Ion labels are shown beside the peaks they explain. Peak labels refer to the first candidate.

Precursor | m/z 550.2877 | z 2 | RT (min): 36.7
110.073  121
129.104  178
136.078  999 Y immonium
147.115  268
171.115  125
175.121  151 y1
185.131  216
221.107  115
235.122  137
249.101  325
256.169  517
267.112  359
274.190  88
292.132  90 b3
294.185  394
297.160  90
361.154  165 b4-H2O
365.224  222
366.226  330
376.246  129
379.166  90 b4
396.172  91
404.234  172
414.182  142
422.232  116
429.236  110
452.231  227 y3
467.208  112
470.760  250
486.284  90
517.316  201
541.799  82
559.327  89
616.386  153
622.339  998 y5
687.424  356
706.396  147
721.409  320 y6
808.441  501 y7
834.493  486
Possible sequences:
1. AGYSVAVYNR | confident
Modifications: none; Formula: C49H74N14O15; Precursor mass error: +13.7 ppm; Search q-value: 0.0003; Taxon: Carnobacterium divergens; Order taken from the database: A1-Y3, A6-V7, Y8-N9

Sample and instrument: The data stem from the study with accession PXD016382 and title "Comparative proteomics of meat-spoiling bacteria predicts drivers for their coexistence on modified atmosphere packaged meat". Conditions of this sample: material: bacterial cells; medium: meat simulation medium; time: exponential growth phase. Protein cleavage by trypsin. For these measurements the instrument was Q Exactive HF-X and fragmentation was done by HCD.